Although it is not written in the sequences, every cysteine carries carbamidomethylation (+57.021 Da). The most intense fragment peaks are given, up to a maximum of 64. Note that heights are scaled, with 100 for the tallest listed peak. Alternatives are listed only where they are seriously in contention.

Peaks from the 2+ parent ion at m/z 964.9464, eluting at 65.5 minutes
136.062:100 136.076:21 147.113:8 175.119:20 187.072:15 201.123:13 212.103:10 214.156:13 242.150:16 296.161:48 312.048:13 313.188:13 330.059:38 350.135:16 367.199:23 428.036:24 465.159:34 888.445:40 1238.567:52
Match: DAYDLLSADDAEASFAVR
Confidence: 90%
Lower-ranked matches: none close
Calculated mass: 1927.8800 Da
Intensity explained: 31%
Cleavages seen: 5 of 17
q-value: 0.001
Order not shown by the fragments: D1-A2, S7-V17
Annotation:
136.08	Y immonium
175.12	y1
187.07	b2
350.14	b3
465.16	b4
1238.57	y12

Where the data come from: Sample source (organism): Klebsiella pneumoniae. Experimental condition: extract: phosphopeptide enrichment. The proteins had been digested by trypsin. The mass spectrometer used for acquisition was TripleTOF 5600.